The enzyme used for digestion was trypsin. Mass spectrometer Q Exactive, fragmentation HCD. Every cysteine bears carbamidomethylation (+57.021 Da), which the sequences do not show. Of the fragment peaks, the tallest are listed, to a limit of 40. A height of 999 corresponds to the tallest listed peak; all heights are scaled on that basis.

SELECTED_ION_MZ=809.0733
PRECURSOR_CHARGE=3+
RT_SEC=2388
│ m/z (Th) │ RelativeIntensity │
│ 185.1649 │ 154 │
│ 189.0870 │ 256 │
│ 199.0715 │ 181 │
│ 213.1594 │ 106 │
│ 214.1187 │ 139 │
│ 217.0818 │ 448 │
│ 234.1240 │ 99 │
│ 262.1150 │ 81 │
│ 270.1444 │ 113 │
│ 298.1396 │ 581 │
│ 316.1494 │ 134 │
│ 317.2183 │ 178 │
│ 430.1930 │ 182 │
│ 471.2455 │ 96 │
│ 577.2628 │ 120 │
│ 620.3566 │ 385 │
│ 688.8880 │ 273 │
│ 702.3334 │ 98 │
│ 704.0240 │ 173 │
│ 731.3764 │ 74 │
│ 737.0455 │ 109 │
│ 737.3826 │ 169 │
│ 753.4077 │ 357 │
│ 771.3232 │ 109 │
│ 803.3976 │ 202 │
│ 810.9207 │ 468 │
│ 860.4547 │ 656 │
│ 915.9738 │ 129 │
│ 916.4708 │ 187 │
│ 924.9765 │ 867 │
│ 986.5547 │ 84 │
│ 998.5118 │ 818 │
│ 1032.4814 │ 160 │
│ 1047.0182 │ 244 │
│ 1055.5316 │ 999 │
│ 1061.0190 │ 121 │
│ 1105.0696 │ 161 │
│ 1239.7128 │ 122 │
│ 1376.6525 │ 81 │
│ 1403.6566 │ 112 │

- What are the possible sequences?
  DTVNFEVDEHPRPQTTLEGLK [secure, 99%]

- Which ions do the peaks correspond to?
  317.2183 is y3 +GLK, 986.5547 is y9, 1239.7128 is y11 +PR, 620.3566 is y11++, 688.8880 is y12++ +H, 753.4077 is y13++ +E, 810.9207 is y14++ +D, 860.4547 is y15++ +V, 924.9765 is y16++ +E, 998.5118 is y17++ +F, 1055.5316 is y18++ +N, 704.0240 is y18+++, 1105.0696 is y19++ +V, 737.0455 is y19+++, 217.0818 is b2 +DT, 316.1494 is b3 +V, 430.1930 is b4 +N, 577.2628 is b5 +F, 915.9738 is y16-H2O++, 916.4708 is y16-NH3++, 1047.0182 is y18-NH3++, 199.0715 is b2-H2O, 298.1396 is b3-H2O, 189.0870 is a2, 803.3976 is parent-NH3+++, 214.1187 is internal VN, 737.3826 is y19+++ M+1